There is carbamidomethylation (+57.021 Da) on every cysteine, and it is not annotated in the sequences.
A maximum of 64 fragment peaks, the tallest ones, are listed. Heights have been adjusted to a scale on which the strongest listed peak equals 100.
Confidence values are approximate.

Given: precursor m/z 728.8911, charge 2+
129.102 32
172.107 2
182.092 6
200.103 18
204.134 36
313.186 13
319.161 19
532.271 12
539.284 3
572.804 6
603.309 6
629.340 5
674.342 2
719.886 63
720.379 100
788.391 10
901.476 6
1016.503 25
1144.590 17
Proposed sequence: QAIKDINAAGGVDGK
ID confidence: secure, 99%
Precursor mass error: -0.3 ppm | From protein: Branched-chain amino acids ABC transporter-periplasmic leucine binding subunit (livK, Q88NR4) | Organism: Pseudomonas putida | Precursor neutral mass: 1455.768 Da | Residues the ladder does not order: Q1-A2, G10-V12, G14-K15
Matched peaks:
204.134 → y2
319.161 → y3
532.271 → y6
603.309 → y7
674.342 → y8
788.391 → y9
901.476 → y10
1016.503 → y11
1144.590 → y12
572.804 → y12(2+)
629.340 → y13(2+)
200.103 → b2
313.186 → b3
129.102 → y1-H2O
182.092 → b2-H2O
539.284 → b5-NH3
172.107 → a2
719.886 → p-H2O(2+)
720.379 → p-NH3(2+)

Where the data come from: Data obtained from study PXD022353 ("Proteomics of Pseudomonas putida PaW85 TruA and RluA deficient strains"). The biological material was derived from Pseudomonas putida KT2440. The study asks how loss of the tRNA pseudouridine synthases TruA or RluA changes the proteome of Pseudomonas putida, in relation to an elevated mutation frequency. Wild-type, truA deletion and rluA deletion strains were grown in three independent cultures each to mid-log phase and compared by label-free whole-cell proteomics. Conditions of this sample: strain: PaW85 (KT2440 isogenic); material: whole cells; genotype: truA deletion; medium: M9 glucose + casamino acids; time: mid-log phase. Peptides were produced with trypsin as the protease. The measurements were made on LTQ Orbitrap XL.